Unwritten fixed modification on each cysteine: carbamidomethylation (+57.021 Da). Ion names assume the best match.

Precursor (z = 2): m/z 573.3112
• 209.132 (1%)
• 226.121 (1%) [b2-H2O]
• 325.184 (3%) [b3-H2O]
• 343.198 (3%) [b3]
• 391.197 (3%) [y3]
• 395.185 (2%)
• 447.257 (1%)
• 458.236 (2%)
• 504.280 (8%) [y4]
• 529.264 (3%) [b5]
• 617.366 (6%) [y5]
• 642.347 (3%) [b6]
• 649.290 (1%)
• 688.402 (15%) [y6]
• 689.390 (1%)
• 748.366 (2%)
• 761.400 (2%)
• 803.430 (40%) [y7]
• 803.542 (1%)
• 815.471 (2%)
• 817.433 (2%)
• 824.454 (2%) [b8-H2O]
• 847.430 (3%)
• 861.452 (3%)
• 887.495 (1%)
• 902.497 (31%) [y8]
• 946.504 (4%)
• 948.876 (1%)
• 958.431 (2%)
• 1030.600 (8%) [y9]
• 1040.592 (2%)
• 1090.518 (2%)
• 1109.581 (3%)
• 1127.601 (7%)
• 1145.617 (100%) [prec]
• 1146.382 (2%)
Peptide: DKVDAILSER - very high, 99%
Modifications: none | Molecular formula: C48H84N14O18 | Monoisotopic mass: 1144.6088 Da | Precursor error: -0.8 ppm | Share of listed intensity explained: 83% | Bond coverage: 7 of 9 | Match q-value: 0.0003 | Order not fixed by the main ion series: S8-R10

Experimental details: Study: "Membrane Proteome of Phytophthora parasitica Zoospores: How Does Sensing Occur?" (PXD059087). Sample source (organism): Phytophthora nicotianae. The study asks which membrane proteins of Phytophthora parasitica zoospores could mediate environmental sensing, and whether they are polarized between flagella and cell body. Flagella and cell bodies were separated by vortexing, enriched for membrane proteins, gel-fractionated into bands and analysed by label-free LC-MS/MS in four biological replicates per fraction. Recorded for this sample: material: zoospore flagella membrane fraction; time: zoospore stage; medium: V8 liquid medium, then 2% water agar for 7 days, zoospores released in water; extract: membrane-enriched (Mem-PER), SDS-PAGE gel band in-gel tryptic digest. Proteins were digested with trypsin. Acquired on timsTOF Pro.